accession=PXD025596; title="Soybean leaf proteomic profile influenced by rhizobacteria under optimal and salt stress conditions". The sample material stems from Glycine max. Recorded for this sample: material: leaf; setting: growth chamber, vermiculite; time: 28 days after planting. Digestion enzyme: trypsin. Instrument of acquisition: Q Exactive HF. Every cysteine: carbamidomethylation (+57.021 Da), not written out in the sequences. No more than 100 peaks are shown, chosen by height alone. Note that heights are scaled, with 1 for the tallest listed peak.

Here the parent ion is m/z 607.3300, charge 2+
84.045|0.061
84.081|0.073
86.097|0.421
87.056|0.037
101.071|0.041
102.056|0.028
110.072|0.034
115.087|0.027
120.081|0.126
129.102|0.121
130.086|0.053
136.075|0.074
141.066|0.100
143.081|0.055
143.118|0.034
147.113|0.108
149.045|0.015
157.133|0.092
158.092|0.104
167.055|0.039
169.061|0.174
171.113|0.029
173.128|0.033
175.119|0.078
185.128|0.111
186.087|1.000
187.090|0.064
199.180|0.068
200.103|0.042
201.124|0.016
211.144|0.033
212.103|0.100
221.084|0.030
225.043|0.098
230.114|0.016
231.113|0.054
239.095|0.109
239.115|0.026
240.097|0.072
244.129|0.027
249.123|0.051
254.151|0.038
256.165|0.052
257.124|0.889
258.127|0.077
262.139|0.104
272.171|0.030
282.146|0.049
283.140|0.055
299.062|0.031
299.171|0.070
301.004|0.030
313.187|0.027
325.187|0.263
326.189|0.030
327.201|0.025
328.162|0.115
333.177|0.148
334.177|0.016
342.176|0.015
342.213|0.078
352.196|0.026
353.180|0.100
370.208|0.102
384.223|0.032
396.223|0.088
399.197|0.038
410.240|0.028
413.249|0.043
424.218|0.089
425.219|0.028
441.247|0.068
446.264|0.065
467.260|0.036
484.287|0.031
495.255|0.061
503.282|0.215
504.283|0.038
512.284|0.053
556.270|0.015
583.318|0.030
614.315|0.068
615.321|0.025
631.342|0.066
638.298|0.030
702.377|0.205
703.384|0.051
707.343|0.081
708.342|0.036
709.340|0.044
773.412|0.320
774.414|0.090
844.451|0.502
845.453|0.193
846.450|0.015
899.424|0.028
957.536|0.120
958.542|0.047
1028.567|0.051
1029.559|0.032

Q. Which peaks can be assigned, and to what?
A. 84.045 -> Imm-Q-NH3, 84.081 -> Imm-K-NH3, 86.097 -> Imm-L/I, 87.056 -> Imm-N, 101.071 -> Imm-Q, 115.087 -> AA-CO internal, 129.102 -> y1-H2O, 130.086 -> y1-NH3, 143.081 -> AA internal, 143.118 -> GL-CO internal, 147.113 -> y1, 157.133 -> AL-CO internal, 158.092 -> a2, 169.061 -> b2-NH3, 171.113 -> GL internal, 185.128 -> AL internal, 186.087 -> b2, 187.090 -> b2 13C, 200.103 -> AQ internal, 239.115 -> b3-H2O, 244.129 -> y2-H2O, 256.165 -> ALA internal, 257.124 -> b3, 258.127 -> b3 13C, 262.139 -> y2, 299.171 -> NAL internal, 327.201 -> ALAA internal, 328.162 -> AAQG internal, 333.177 -> y3, 334.177 -> y3 13C, 342.176 -> AAAQ internal, 342.213 -> a4, 352.196 -> b4-H2O, 353.180 -> b4-NH3, 370.208 -> b4, 413.249 -> a5, 424.218 -> b5-NH3, 425.219 -> b5-NH3 13C, 441.247 -> b5, 446.264 -> y4, 484.287 -> a6, 495.255 -> b6-NH3, 503.282 -> y5, 504.283 -> y5 13C, 512.284 -> b6, 583.318 -> b7, 614.315 -> y6-NH3, 615.321 -> y6-NH3 13C, 631.342 -> y6, 702.377 -> y7, 703.384 -> y7 13C, 773.412 -> y8, 774.414 -> y8 13C, 844.451 -> y9, 845.453 -> y9 13C, 846.450 -> y9 13C2, 957.536 -> y10, 958.542 -> y10 13C, 1028.567 -> y11

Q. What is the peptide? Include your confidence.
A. ANALAAAQGLADK
How sure: very high
Next best: -

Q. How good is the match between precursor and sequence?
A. Theoretical m/z = 607.3304, thus error = -0.7 ppm.

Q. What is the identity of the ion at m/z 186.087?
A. What appears at m/z 186.087 is b2, namely the first 2 residues (AN), charge 1+.

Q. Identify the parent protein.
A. Gamma-tocopherol methyltransferase (LOC732543, Q56GA2), residues 167 to 179.

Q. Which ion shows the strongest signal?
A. Assignment for m/z 186.087: b2, i.e. the first 2 residues (AN), charge 1+.